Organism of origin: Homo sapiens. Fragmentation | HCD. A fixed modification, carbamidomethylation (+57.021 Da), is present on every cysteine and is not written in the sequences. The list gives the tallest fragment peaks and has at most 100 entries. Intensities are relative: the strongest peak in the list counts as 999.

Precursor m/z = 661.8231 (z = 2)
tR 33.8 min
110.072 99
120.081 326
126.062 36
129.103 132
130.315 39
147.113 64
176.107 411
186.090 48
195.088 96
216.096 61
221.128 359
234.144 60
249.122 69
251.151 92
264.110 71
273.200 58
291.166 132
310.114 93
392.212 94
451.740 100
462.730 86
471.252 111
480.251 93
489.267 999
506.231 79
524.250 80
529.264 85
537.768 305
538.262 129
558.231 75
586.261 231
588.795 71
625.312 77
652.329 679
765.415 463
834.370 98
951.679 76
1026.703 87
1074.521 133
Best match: FTN(deam)GHLYPTGSK - 0.99
Modifications: deamidation on N3
Chemical formula: C60H87N15O19
Mass error: +1.0 ppm
Bonds covered: 10 of 11
Source protein: V-set and immunoglobulin domain-containing protein 2 (VSIG2, Q96IQ7)
Location: 77-88
Measured neutral mass: 1321.632 Da
Annotation:
147.113 y1
234.144 y2
291.166 y3
392.212 y4
489.267 y5
652.329 y6
765.415 y7
451.740 y8++
480.251 y9++
1074.521 y10
537.768 y10++
249.122 b2
558.231 b5
834.370 b7
129.103 y1-H2O
471.252 y5-H2O
221.128 a2
195.088 internal GH
251.151 internal HL
310.114 internal N(deam)GH
110.072 Imm-H
120.081 Imm-F